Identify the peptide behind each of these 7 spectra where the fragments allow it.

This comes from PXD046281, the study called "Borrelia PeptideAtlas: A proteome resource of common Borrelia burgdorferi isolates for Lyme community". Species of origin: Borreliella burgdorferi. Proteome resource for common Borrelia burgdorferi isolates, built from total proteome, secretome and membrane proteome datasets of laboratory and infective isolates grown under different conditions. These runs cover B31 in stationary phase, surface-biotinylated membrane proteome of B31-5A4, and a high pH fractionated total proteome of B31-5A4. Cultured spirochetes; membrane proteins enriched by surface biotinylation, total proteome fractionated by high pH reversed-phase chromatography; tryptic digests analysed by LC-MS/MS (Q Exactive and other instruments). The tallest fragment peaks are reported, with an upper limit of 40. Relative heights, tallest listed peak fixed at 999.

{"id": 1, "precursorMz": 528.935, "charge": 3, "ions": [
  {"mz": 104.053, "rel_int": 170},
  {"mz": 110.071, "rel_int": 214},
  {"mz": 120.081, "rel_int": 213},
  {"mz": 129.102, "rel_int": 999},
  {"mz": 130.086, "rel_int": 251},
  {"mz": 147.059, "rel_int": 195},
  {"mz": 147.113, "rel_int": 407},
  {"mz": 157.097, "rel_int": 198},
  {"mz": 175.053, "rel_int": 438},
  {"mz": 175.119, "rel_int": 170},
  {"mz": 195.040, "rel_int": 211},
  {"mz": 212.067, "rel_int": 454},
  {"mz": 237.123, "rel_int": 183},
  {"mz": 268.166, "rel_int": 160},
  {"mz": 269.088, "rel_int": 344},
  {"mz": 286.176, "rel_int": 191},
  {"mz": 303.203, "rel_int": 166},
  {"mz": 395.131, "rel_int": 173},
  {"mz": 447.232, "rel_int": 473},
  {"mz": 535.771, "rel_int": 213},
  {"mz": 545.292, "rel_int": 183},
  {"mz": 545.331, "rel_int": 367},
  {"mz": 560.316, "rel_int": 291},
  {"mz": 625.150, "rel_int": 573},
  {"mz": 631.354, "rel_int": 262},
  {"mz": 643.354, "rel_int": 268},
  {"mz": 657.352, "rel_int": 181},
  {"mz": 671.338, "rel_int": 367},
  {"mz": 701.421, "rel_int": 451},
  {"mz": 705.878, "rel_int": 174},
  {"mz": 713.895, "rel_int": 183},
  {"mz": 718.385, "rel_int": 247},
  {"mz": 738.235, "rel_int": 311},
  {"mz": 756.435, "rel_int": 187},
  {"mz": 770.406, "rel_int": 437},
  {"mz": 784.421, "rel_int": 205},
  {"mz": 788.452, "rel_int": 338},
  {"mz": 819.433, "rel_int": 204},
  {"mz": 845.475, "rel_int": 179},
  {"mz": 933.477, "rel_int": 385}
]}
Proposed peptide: [Acetyl]-MIINHNTSAINASR with an M+1 precursor 95%
PTMs: acetylation on the N-terminus; Explained intensity: 24%; Bonds covered: 9 of 13
Peak annotations: 175.12 y1; 447.23 y4; 560.32 y5; 631.35 y6; 718.39 y7; 819.43 y8; 933.48 y9; 535.77 y10(2+); 705.88 y13(2+); 104.05 immonium M; 110.07 immonium H

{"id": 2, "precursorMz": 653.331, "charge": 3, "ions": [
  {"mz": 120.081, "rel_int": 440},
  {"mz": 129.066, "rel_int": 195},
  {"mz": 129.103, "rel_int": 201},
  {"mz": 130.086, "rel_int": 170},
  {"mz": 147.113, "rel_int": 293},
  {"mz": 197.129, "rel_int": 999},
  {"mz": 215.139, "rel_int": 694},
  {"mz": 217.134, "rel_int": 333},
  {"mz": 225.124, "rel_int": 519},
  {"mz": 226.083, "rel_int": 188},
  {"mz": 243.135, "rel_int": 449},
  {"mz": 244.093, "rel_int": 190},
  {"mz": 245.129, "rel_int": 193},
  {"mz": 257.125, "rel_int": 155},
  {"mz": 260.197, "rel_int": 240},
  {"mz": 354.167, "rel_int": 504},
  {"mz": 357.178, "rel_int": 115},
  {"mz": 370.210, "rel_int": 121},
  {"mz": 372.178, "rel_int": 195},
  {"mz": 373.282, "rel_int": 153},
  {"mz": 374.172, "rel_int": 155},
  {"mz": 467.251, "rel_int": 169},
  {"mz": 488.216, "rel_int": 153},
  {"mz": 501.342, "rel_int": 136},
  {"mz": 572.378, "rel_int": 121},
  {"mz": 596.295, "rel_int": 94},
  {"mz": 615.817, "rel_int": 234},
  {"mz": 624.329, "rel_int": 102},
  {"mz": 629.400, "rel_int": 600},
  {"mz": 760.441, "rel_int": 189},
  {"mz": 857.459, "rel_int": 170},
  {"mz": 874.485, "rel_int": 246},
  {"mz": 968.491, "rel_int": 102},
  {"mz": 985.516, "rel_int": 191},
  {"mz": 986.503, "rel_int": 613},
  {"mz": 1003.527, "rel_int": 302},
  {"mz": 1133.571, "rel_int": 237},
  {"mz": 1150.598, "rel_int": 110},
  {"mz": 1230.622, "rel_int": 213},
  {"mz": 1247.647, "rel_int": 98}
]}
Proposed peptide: [Glu->pyro-Glu]-EIELENPFENMGAQLLK with an M+1 precursor 99%
PTMs: cyclisation to pyroglutamate on the N-terminus; Explained intensity: 99%; Bonds covered: 15 of 16
Peak annotations: 147.11 y1; 260.20 y2; 373.28 y3; 501.34 y4; 572.38 y5; 629.40 y6; 760.44 y7; 874.49 y8; 1003.53 y9; 1150.60 y10; 1247.65 y11; 624.33 y11(2+); 225.12 b2; 354.17 b3; 467.25 b4; 596.30 b5; 129.10 y1-18; 130.09 y1-17; 857.46 y8-17; 985.52 y9-18; 986.50 y9-17; 1133.57 y10-17; 1230.62 y11-17; 615.82 y11-17(2+); 197.13 a2; 129.07 internal-GA; 215.14 internal-IE-28; 217.13 internal-PF-28; 226.08 internal-EN-18; 243.14 internal-IE; 244.09 internal-EN; 245.13 internal-PF; 257.13 internal-GAQ; 357.18 internal-LEN; 370.21 internal-GAQL; 372.18 internal-ELE; 374.17 internal-PFE; 488.22 internal-ENPF; 120.08 immonium F

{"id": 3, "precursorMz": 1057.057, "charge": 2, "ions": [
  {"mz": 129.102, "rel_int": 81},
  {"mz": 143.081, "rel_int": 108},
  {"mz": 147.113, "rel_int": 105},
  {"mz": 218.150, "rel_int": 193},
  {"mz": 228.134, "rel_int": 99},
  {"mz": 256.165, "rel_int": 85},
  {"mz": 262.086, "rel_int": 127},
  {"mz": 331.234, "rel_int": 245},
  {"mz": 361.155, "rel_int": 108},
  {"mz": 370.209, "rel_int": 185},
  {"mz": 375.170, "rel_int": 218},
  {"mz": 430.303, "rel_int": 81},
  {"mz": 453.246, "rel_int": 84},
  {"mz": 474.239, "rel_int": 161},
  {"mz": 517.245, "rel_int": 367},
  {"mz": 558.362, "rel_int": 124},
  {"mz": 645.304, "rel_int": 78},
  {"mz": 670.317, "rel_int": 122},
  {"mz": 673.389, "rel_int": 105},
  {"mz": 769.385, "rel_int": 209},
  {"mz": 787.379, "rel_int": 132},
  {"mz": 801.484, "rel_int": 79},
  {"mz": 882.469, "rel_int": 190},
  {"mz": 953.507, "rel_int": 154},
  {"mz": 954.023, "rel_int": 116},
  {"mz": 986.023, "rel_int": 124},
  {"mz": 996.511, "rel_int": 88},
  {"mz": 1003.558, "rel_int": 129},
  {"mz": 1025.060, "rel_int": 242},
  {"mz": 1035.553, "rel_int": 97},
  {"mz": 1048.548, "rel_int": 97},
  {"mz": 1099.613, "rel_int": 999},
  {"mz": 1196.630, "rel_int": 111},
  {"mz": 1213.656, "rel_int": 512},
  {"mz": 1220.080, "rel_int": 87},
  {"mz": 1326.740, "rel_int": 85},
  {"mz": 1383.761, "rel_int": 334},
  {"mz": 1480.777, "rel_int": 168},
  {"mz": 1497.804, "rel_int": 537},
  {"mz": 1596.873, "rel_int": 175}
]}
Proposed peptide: [Acetyl]-VLN[Deamidated]M[Oxidation]VNGLNPSNKDQVLAK 98%
PTMs: acetylation on the N-terminus, deamidation on N3 and oxidation on M4; Explained intensity: 63%; Bonds covered: 13 of 18
Peak annotations: 147.11 y1; 218.15 y2; 331.23 y3; 430.30 y4; 558.36 y5; 673.39 y6; 801.48 y7; 1099.61 y10; 1213.66 y11; 1326.74 y12; 1383.76 y13; 1497.80 y14; 1596.87 y15; 129.10 y1-18; 1196.63 y11-17; 1480.78 y14-17; 1025.06 precursor-64(2+); 1048.55 precursor-17(2+); 228.13 internal-LN; 361.16 internal-M[Oxidation]VN; 670.32 internal-PSNKDQ

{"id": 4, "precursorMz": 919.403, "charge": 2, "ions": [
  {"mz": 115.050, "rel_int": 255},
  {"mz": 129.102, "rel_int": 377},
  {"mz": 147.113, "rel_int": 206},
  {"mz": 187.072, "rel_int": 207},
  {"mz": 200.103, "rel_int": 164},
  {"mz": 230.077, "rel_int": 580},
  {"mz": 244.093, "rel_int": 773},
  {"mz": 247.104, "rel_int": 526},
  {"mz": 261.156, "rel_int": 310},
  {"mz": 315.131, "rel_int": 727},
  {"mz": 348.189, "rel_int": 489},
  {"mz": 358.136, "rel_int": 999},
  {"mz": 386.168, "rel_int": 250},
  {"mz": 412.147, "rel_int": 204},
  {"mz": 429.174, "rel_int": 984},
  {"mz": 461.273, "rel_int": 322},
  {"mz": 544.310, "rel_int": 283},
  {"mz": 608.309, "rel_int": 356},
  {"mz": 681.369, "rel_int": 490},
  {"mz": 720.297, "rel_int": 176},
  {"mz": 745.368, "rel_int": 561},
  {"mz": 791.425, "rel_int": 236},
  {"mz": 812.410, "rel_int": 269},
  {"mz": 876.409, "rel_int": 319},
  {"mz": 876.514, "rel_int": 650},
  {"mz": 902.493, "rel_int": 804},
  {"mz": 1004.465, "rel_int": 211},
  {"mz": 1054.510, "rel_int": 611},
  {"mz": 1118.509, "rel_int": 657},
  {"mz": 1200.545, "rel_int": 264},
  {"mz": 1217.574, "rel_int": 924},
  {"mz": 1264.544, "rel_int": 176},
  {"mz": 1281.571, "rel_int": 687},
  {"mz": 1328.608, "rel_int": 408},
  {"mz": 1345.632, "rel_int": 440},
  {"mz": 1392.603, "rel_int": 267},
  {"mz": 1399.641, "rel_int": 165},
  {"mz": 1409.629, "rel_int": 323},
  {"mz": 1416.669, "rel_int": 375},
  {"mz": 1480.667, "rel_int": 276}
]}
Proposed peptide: [Acetyl]-ADQ[Deamidated]AQYNQMHM[Oxidation]LSNK 90%
PTMs: acetylation on the N-terminus, deamidation on Q3 and oxidation on M11; Explained intensity: 53%; Bonds covered: 12 of 14
Peak annotations: 147.11 y1; 261.16 y2; 348.19 y3; 461.27 y4; 608.31 y5; 745.37 y6; 876.41 y7; 1004.47 y8; 1118.51 y9; 1281.57 y10; 1409.63 y11; 1480.67 y12; 129.10 y1-18; 544.31 y5-64; 681.37 y6-64; 812.41 y7-64; 1054.51 y9-64; 1217.57 y10-64; 1264.54 y10-17; 1345.63 y11-64; 1392.60 y11-17; 1416.67 y12-64; 200.10 internal-AQ

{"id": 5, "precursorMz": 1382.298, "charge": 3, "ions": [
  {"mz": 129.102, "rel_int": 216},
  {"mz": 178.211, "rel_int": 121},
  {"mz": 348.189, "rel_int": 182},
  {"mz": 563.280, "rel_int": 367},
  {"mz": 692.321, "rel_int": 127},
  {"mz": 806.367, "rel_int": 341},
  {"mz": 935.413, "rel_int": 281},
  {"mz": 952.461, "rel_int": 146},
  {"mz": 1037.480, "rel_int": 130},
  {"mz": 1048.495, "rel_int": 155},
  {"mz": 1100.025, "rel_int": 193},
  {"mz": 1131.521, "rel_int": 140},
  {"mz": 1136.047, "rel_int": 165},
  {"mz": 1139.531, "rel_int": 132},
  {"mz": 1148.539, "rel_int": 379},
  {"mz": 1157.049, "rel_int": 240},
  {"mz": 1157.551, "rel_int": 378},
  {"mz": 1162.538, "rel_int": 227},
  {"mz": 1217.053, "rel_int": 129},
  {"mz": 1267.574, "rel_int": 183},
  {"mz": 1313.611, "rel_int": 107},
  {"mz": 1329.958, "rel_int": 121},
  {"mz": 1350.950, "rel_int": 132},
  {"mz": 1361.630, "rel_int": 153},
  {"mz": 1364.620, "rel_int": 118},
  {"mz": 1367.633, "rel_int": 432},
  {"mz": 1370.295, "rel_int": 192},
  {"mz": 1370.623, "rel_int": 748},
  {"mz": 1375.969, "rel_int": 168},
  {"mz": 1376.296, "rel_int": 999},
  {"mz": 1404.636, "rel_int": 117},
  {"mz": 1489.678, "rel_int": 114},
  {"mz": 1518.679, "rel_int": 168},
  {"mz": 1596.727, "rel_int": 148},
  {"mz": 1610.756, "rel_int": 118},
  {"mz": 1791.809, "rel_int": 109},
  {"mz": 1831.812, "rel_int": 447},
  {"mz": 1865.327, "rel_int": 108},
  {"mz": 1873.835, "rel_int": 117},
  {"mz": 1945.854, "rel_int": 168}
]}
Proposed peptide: unidentified

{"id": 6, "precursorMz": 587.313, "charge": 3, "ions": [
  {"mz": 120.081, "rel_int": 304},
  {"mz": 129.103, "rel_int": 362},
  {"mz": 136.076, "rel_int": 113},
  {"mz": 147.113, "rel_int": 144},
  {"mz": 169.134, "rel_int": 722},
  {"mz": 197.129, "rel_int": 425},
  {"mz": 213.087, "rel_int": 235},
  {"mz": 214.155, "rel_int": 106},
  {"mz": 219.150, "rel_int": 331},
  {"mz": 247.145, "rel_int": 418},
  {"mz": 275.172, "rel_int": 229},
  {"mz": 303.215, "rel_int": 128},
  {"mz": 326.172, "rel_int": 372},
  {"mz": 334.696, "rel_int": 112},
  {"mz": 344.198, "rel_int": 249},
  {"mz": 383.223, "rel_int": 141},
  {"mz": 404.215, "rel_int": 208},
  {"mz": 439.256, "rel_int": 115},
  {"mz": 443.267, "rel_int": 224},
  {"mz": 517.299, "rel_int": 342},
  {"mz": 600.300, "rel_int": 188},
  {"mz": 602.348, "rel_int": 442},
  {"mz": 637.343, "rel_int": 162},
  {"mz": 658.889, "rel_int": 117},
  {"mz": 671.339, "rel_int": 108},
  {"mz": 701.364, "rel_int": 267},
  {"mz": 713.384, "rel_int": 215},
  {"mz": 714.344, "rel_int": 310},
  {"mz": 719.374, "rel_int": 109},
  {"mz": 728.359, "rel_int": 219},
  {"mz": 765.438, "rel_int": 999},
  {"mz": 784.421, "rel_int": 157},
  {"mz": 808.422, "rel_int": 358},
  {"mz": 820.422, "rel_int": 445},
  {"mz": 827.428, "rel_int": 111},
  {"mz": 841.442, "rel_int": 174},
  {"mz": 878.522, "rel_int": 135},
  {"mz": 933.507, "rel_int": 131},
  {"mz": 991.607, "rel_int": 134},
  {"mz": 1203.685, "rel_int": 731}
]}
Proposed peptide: [Acetyl]-ALN[Deamidated]KEDILTW[Oxidation]LEGAK 70% / [Acetyl]-ALNKEDILTW[Oxidation]LEGAK with an M+1 precursor 25%
The extra dalton could be deamidation or an isotope peak.
Peak annotations for the leading candidate: 147.11 y1; 275.17 y3; 404.22 y4; 517.30 y5; 719.37 y6; 820.42 y7; 933.51 y8; 129.10 y1-18; 701.36 y6-18

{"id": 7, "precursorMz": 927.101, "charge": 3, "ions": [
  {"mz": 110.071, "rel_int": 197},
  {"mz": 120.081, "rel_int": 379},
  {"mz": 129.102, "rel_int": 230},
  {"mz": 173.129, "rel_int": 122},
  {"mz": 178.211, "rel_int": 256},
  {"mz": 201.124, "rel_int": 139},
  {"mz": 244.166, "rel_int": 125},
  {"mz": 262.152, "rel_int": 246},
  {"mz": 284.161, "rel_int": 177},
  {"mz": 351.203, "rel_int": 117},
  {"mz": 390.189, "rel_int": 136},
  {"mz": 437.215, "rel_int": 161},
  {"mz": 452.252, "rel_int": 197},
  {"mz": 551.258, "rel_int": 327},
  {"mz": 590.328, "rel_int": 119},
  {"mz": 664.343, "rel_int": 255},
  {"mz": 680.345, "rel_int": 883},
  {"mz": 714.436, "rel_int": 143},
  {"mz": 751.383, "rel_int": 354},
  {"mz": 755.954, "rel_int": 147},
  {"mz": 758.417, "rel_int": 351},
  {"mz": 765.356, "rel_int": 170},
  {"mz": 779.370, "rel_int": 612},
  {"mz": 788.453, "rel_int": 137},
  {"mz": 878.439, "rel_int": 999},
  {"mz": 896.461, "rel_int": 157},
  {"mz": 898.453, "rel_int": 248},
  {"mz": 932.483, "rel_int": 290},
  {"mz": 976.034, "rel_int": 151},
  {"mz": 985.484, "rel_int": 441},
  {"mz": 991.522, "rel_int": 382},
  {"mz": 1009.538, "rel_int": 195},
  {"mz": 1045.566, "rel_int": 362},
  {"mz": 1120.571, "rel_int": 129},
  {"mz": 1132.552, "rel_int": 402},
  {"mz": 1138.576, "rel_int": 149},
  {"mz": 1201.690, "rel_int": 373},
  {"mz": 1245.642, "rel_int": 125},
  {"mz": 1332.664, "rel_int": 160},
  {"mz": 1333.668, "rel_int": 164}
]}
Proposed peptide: no reliable match